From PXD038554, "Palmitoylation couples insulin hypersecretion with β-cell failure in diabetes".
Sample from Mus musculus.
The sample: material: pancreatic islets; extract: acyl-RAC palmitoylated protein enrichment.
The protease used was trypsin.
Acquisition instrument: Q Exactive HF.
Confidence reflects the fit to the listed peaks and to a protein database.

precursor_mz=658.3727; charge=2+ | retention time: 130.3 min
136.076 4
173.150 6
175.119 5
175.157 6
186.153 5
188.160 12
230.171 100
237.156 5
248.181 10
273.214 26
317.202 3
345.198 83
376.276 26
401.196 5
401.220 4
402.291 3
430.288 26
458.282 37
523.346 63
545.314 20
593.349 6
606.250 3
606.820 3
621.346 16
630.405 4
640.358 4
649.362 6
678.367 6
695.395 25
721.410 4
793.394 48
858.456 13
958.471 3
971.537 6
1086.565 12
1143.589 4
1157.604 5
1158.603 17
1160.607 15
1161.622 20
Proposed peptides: {"(+229.16)-DLYGDFK(+229.16)": 0.99}
Modified residues: a TMT 6/10/11-plex tag on the N-terminus and a TMT 6/10/11-plex tag on K7
Precursor error: +6.3 ppm
Intensity explained: 70%
Backbone bonds with an ion: 6 of 6
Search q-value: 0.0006
Protein match: Neuronal membrane glycoprotein M6-a (Gpm6a, P35802)
Residues: 112-118
Protein's organism: Mus musculus
Residues whose order the peaks leave open: none
Fragment matches:
136.08,Y immonium
230.17,intact tag
317.20,a1
345.20,b1
376.28,y1
430.29,a2
458.28,b2
523.35,y2
593.35,a3
621.35,b3
649.36,precursor-H2O++
678.37,b4
695.40,y4
793.39,b5
858.46,y5
971.54,y6